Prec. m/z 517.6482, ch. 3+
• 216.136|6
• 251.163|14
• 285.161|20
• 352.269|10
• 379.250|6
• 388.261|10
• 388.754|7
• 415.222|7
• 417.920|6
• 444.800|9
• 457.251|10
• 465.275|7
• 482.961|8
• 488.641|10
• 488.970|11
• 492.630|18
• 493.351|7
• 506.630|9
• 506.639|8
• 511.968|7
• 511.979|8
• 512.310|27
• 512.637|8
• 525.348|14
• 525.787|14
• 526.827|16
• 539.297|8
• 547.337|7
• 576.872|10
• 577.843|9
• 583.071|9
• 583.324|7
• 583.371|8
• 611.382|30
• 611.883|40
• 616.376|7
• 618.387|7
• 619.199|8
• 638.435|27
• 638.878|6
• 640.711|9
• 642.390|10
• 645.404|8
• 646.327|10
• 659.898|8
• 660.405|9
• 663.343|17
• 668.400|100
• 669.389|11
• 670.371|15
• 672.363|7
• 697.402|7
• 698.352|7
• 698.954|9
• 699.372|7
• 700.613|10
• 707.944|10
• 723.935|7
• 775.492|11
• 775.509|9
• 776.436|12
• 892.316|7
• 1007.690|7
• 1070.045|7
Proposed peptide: SKNGIYLHLKKLH, firm, 99%
Precursor error: +8.7 ppm
Explained intensity: 43%
Bonds covered: 7 of 12
Matched peaks:
216.136: b2
379.250: y3-H2O
444.800: y7^2
457.251: b8^2
511.968: precursor-NH3^3
525.348: y4
577.843: b10^2
611.382: y10^2
611.883: y10^2 13C
638.435: y5
646.327: b6-NH3
659.898: y11-NH3^2
660.405: y11-NH3^2 13C
663.343: b6
668.400: y11^2
723.935: y12-NH3^2
775.492: y6
776.436: b7

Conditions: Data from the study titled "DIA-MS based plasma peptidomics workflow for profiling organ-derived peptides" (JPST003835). The analysed material came from Mus musculus. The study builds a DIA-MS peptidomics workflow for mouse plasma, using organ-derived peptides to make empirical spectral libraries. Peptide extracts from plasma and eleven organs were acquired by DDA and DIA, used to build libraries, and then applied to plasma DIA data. The sample: material: liver; extract: endogenous peptide extract. No digest: the peptides were measured without adding a protease. Instrument for these spectra: timsTOF HT.